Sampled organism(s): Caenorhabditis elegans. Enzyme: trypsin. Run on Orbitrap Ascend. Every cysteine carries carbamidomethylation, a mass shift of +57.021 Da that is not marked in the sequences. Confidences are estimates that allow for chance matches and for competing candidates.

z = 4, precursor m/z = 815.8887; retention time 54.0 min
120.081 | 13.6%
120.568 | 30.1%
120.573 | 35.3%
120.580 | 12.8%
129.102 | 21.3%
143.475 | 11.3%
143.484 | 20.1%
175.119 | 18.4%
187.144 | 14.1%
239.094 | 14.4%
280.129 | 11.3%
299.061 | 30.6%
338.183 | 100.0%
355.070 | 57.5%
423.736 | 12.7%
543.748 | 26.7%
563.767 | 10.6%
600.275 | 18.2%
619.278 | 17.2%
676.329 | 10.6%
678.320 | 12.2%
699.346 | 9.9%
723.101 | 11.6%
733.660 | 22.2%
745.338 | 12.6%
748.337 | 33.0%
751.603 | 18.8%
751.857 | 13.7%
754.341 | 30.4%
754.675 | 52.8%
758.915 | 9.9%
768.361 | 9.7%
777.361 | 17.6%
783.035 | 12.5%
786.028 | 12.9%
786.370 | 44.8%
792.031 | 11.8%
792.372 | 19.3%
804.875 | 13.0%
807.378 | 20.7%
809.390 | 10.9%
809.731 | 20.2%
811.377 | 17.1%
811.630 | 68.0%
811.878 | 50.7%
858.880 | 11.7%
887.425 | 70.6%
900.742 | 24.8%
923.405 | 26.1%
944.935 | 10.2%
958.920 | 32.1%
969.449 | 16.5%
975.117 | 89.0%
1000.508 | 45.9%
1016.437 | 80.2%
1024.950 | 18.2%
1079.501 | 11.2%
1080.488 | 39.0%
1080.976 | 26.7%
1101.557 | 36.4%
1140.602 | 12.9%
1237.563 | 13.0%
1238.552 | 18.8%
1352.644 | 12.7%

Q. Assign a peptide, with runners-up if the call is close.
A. AADDRNETGRPATPTM[+31.9898]EADKTLTSVFDYR (probable, 90%)

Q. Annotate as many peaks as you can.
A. 175.119 y(1) | 338.183 y(2) | 600.275 y(4) | 699.346 y(5) | 786.370 y(6) | 887.425 y(7) | 1000.508 y(8) | 1101.557 y(9) | 751.603 y(26)⁴⁺ | 543.748 b(10)²⁺ | 678.320 b(13)²⁺ | 777.361 b(15)²⁺ | 858.880 b(16)²⁺ | 923.405 b(17)²⁺ | 958.920 b(18)²⁺ | 1016.437 b(19)²⁺ | 1080.488 b(20)²⁺ | 754.341 b(21)³⁺ | 792.031 b(22)³⁺ | 975.117 b(27)³⁺ | 768.361 y(6)-H2O | 944.935 y(16)-NH3²⁺ | 1079.501 y(19)-NH3²⁺ | 1237.563 b(12)-NH3 | 619.278 b(12)-NH3²⁺ | 811.377 p-H2O⁴⁺ | 811.630 p-NH3⁴⁺ | 120.081 immonium F | 751.857 y(26)⁴⁺ M+1 | 754.675 b(21)³⁺ M+1 | 792.372 b(22)³⁺ M+1 | 811.878 p-NH3⁴⁺ M+1